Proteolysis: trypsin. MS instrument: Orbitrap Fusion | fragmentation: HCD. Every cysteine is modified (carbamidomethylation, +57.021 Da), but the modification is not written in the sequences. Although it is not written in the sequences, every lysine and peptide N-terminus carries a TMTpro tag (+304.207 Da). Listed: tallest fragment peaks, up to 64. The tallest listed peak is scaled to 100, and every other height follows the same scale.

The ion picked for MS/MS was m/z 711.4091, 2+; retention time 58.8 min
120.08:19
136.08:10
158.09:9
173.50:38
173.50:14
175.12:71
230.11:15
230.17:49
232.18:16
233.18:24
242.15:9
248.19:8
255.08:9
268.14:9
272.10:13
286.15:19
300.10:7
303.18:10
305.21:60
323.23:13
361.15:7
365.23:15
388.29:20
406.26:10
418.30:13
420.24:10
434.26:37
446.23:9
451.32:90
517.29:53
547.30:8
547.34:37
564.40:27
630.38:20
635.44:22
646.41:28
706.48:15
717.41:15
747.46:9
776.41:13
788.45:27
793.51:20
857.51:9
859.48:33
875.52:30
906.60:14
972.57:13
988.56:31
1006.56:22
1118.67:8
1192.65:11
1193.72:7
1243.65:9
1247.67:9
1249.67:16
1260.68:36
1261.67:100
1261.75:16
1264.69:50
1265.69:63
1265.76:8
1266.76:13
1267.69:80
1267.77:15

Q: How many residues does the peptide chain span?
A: Number of residues: 9.

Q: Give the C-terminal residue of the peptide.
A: R, arginine.

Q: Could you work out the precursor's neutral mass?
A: With 1.00728 as the proton mass, (m/z − 1.00728) × 2 = 1420.804 Da.

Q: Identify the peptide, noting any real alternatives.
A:
- ELVTQMIQR (secure)

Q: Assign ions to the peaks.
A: [(158.09, "y1-NH3"), (175.12, "y1"), (286.15, "y2-NH3"), (303.18, "y2"), (305.21, "cleaved tag"), (361.15, "internal-TQM"), (406.26, "a1"), (434.26, "b1"), (547.30, "y4"), (547.34, "b2"), (646.41, "b3"), (747.46, "b4"), (776.41, "y6"), (857.51, "b5-H2O"), (875.52, "b5"), (988.56, "y8"), (1006.56, "b6")]